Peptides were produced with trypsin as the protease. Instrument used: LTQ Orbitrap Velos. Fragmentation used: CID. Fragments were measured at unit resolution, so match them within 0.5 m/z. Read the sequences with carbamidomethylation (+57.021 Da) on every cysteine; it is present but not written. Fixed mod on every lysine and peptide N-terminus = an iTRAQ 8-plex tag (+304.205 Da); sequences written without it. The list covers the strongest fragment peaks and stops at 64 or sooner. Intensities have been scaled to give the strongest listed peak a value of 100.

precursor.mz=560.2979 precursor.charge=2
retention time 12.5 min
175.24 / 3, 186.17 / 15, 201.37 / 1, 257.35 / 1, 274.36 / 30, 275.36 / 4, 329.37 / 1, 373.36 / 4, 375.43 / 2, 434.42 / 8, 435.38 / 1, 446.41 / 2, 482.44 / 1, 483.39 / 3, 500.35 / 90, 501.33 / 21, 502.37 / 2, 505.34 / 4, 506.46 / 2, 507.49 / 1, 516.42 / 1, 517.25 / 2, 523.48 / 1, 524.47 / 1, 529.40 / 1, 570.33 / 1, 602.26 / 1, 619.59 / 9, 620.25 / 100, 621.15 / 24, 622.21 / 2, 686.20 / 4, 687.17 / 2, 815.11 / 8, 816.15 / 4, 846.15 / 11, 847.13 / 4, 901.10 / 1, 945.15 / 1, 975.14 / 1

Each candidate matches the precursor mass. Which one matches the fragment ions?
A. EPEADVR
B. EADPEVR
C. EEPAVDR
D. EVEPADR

EADPEVR, listed as B.

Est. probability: 99%
Annotated peaks: b(3) 620.25 | y(4) 500.35 | y(2) 274.36 | b(3) isotope 621.15 | y(4) isotope 501.33 | b(1) 434.42 | b(2) 505.34 | y(6) 686.20 | y(1) 175.24 | y(4)-NH3 483.39 | y(6) isotope 687.17 | b(2) isotope 506.46 | b(1) isotope 435.38